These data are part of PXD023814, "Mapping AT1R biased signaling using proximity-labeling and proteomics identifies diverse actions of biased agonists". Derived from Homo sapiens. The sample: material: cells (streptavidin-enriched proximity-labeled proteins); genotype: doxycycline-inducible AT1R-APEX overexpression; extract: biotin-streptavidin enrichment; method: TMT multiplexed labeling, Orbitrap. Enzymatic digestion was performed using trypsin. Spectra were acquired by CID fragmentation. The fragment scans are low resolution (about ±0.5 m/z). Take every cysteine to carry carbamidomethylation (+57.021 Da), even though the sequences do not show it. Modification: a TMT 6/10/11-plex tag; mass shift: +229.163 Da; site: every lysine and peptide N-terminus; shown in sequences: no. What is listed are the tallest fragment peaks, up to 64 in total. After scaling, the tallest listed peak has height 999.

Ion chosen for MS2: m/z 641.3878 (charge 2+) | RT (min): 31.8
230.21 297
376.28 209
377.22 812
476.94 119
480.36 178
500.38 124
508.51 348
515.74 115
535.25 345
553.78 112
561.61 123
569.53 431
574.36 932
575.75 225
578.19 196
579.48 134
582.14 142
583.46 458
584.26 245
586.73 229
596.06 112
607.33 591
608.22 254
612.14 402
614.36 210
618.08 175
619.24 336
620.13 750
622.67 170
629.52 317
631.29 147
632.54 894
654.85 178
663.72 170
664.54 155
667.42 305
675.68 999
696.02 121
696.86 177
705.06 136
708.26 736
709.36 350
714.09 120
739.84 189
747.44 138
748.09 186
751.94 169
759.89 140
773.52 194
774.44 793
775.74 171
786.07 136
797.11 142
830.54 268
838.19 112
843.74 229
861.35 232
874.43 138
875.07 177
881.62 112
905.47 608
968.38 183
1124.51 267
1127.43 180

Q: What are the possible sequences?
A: FMVTPTK - almost certain, 99%

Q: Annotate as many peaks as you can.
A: 376.28 y(1), 377.22 b(1), 480.36 a(2), 574.36 y(3), 607.33 b(3), 608.22 b(3) isotope, 632.54 p-H2O^2, 708.26 b(4), 709.36 b(4) isotope, 774.44 y(5), 905.47 y(6)

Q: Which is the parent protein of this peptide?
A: Solute carrier family 12 member 6 (SLC12A6, Q9UHW9), residues 15 to 21.

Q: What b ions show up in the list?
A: b1, b3 and b4.